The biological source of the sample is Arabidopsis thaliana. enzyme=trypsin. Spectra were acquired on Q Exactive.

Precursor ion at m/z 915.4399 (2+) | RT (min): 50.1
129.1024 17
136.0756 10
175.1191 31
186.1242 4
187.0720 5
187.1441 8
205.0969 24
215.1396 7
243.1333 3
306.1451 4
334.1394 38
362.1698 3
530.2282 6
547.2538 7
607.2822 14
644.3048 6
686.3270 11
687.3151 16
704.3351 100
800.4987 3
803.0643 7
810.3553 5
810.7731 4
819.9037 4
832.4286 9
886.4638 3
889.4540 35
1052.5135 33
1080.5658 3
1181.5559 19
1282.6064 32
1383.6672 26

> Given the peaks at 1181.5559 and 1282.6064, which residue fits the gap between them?
The interval measures 101.0505 and matches threonine (T), residue mass 101.0477.

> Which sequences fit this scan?
FGELTTEYGKPPGYDR
Confidence: high

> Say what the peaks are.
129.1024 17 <?>
136.0756 10 <Y immonium>
175.1191 31 <y1>
186.1242 4 <int GK>
187.0720 5 <int GE>
187.1441 8 <int LT-28>
205.0969 24 <b2>
215.1396 7 <int LT>
243.1333 3 <int EL>
306.1451 4 <a3>
334.1394 38 <b3>
362.1698 3 <?>
530.2282 6 <?>
547.2538 7 <?>
607.2822 14 <y5>
644.3048 6 <?>
686.3270 11 <y6-18>
687.3151 16 <y6-17>
704.3351 100 <y6>
800.4987 3 <?>
803.0643 7 <?>
810.3553 5 <?>
810.7731 4 <?>
819.9037 4 <?>
832.4286 9 <y7>
886.4638 3 <?>
889.4540 35 <y8>
1052.5135 33 <y9>
1080.5658 3 <?>
1181.5559 19 <y10>
1282.6064 32 <y11>
1383.6672 26 <?>

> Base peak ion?
Ion: y6. m/z: 704.3351. Corresponds to the last 6 residues (PPGYDR), charge 1+.

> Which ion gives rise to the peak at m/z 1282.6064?
The peak at m/z 1282.6064 belongs to y11, i.e. the last 11 residues (TEYGKPPGYDR), charge 1+.

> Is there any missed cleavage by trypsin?
Count: 0.